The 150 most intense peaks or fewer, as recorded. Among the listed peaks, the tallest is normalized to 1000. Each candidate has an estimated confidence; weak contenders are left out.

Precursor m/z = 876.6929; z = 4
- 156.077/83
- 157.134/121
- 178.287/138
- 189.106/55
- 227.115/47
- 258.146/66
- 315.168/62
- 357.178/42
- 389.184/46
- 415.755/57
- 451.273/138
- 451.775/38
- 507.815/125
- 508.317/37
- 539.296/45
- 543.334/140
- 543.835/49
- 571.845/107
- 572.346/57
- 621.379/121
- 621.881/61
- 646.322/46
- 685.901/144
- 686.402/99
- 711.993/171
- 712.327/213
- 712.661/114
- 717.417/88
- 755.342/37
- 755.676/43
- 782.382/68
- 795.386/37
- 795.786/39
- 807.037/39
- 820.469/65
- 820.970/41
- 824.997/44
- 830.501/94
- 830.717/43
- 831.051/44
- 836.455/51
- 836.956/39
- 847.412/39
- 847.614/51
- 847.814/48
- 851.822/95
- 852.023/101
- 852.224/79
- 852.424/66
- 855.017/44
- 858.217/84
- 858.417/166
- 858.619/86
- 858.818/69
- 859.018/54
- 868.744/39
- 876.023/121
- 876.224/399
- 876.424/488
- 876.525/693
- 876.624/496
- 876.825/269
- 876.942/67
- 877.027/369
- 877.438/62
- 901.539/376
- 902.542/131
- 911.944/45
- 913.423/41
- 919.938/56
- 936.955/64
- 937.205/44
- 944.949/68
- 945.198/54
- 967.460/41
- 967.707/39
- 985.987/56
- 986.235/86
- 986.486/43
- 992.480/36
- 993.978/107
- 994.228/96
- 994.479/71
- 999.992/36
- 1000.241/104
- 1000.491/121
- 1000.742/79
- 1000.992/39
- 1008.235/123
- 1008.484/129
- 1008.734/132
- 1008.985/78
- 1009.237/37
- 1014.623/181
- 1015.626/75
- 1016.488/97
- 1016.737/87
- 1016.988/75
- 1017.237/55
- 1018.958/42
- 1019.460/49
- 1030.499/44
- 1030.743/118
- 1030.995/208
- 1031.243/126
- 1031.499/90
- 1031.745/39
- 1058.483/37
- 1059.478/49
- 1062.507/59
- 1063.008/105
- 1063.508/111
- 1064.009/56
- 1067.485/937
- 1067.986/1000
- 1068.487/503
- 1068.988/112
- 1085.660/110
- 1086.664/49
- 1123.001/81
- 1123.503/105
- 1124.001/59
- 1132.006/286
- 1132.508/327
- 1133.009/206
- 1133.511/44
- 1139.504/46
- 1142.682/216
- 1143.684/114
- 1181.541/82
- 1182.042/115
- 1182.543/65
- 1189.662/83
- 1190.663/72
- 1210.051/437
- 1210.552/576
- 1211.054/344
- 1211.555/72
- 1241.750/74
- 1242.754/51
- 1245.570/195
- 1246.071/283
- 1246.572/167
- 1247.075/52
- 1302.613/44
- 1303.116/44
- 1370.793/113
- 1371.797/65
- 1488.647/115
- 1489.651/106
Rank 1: KTSSLSILAIAGVEPYQEKPGEEYMNEAQLAH
Probability correct: 99%
Other contenders: none in contention
Modified residues: none; Formula: C154H243N39O52S; Monoisotopic mass: 3502.7290 Da; Error: +3.8 ppm; Source protein: RNA polymerase-binding transcription factor DksA (dksA, P0ABS3); Position in protein: 8-39; Termini: one end was not made by the enzyme; Residues the ladder does not order: K1-I7, Y16-K19, P20-Y24, N26-E27, A28-L30
Fragment matches: y1 156.077 | y2 227.115 | int(EK) 258.146 | int(AGVE) 357.178 | int(PYQ) 389.184 | b8²⁺ 415.755 | b9²⁺ 451.273 | b9²⁺ iso1 451.775 | b10²⁺ 507.815 | b10²⁺ iso1 508.317 | y5 539.296 | b11²⁺ 543.334 | b11²⁺ iso1 543.835 | b12²⁺ 571.845 | b12²⁺ iso1 572.346 | b13²⁺ 621.379 | b13²⁺ iso1 621.881 | int(PYQEK) 646.322 | b14²⁺ 685.901 | b14²⁺ iso1 686.402 | y18³⁺ 711.993 | y18³⁺ iso1 712.327 | y18³⁺ iso2 712.661 | b7 717.417 | y7 782.382 | y21³⁺ 807.037 | b8 830.501 | y22³⁺ 830.717 | y22³⁺ iso1 831.051 | b9 901.539 | b9 iso1 902.542 | y8 913.423 | b10 1014.623 | b10 iso1 1015.626 | y17²⁺ 1018.958 | y17²⁺ iso1 1019.460 | y9-H2O 1058.483 | y9-H2O iso1 1059.478 | y18²⁺ 1067.485 | y18²⁺ iso1 1067.986 | y18²⁺ iso2 1068.487 | y18²⁺ iso3 1068.988 | b11 1085.660 | b11 iso1 1086.664 | y19-H2O²⁺ 1123.001 | y19-H2O²⁺ iso1 1123.503 | y19-H2O²⁺ iso2 1124.001 | y19²⁺ 1132.006 | y19²⁺ iso1 1132.508 | y19²⁺ iso2 1133.009 | y19²⁺ iso3 1133.511 | b12 1142.682 | b12 iso1 1143.684 | y20²⁺ 1181.541 | y20²⁺ iso1 1182.042 | y20²⁺ iso2 1182.543 | y21²⁺ 1210.051 | y21²⁺ iso1 1210.552 | y21²⁺ iso2 1211.054 | y21²⁺ iso3 1211.555 | b13 1241.750 | b13 iso1 1242.754 | y22²⁺ 1245.570 | y22²⁺ iso1 1246.071 | y22²⁺ iso2 1246.572 | y22²⁺ iso3 1247.075 | b14 1370.793 | b14 iso1 1371.797 | y13 1488.647 | y13 iso1 1489.651

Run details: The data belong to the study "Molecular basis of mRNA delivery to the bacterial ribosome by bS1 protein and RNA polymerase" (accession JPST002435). The sample derives from Escherichia coli. Recorded for this sample: fraction: peptide SEC fraction 5. Cleavage enzyme: trypsin. Peptides were fragmented with HCD and the spectra were recorded on Orbitrap Fusion Lumos.